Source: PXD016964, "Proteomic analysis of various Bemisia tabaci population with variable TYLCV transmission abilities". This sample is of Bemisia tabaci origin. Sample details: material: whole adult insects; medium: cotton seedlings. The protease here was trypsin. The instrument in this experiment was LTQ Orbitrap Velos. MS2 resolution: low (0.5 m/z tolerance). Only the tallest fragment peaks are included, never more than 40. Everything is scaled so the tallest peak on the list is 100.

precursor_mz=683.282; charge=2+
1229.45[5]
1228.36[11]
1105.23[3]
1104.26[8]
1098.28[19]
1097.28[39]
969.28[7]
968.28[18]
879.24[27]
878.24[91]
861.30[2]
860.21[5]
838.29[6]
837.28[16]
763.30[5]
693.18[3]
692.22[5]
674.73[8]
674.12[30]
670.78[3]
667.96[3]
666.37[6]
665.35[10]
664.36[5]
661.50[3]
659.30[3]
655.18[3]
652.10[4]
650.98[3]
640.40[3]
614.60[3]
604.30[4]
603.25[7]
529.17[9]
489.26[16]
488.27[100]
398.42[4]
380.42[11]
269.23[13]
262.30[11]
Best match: HMEMYADPESR
Confidence: 0.99
Formula: C56H84N16O20S2; Theoretical neutral mass: 1364.5489 Da; Share of listed intensity explained: 81%; Bonds covered: 8 of 10; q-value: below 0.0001
What each peak is:
1229.45[5] y10 M+1
1228.36[11] y10
1105.23[3] b9 M+1
1104.26[8] b9
1098.28[19] y9 M+1
1097.28[39] y9
969.28[7] y8 M+1
968.28[18] y8
879.24[27] b7 M+1
878.24[91] b7
861.30[2] b7-H2O M+1
860.21[5] b7-H2O
838.29[6] y7 M+1
837.28[16] y7
763.30[5] b6
693.18[3] b5 M+1
692.22[5] b5
674.73[8] none
674.12[30] none
670.78[3] none
667.96[3] none
666.37[6] none
665.35[10] none
664.36[5] a5
661.50[3] none
659.30[3] none
655.18[3] none
652.10[4] none
650.98[3] none
640.40[3] none
614.60[3] none
604.30[4] none
603.25[7] y5
529.17[9] b4
489.26[16] y4 M+1
488.27[100] y4
398.42[4] none
380.42[11] none
269.23[13] b2
262.30[11] y2